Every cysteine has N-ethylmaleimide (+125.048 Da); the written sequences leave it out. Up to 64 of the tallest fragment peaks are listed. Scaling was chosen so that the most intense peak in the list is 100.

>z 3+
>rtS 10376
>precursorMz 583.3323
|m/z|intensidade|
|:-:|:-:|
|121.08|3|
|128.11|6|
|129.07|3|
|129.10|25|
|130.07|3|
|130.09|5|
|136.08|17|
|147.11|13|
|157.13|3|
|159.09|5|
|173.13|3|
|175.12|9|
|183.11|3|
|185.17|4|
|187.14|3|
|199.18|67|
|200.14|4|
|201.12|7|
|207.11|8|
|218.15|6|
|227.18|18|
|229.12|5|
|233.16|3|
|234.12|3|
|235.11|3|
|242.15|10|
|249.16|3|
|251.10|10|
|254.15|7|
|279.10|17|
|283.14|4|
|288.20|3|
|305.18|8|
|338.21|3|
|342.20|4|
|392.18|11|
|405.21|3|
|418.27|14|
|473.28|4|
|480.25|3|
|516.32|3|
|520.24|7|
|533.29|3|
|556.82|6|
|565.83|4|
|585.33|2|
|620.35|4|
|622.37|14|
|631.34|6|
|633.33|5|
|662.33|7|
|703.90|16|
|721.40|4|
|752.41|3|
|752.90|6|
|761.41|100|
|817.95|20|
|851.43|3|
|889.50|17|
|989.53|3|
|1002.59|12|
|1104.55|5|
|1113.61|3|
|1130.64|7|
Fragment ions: {"129.10": "y1-H2O", "130.09": "y1-NH3", "136.08": "Imm-Y", "147.11": "y1", "199.18": "a2", "200.14": "y2-H2O", "201.12": "y2-NH3", "218.15": "y2", "227.18": "b2", "229.12": "int(ID)", "242.15": "int(LQ)", "251.10": "int(DY-CO)", "279.10": "int(DY)", "305.18": "y3", "342.20": "b3", "392.18": "int(IDY)", "405.21": "int(YLQ)", "418.27": "y4", "520.24": "int(DYLQ)", "533.29": "y5", "556.82": "y10-H2O++", "565.83": "y10++", "622.37": "y11++", "662.33": "y6", "703.90": "y12++", "752.41": "y13-H2O++", "752.90": "y13-NH3++", "761.41": "y7", "817.95": "y14++", "889.50": "y8", "1002.59": "y9", "1113.61": "y10-NH3", "1130.64": "y10"}
Top hit: LIDYLQLKVEDLSAK
Chance of being right: 99%
Alternative assignments: -
Modified residues: none; Chemical formula: C80H134N18O25; Theoretical neutral mass: 1746.9768 Da; Precursor error: -1.0 ppm; Backbone bonds with an ion: 14 of 14; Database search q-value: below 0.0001; Protein match: non-specific serine/threonine protein kinase (sti, M9PI41); Residues: 1250-1264; Species: Drosophila melanogaster; Observed mass: 1746.975 Da

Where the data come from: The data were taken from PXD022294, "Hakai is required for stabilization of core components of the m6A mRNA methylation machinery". The sample was taken from Drosophila melanogaster. The sample: strain: S2R+; material: cells; genotype: control knockdown (lacZ dsRNA). Digested with trypsin. Recorded with HCD fragmentation (instrument: Q Exactive Plus).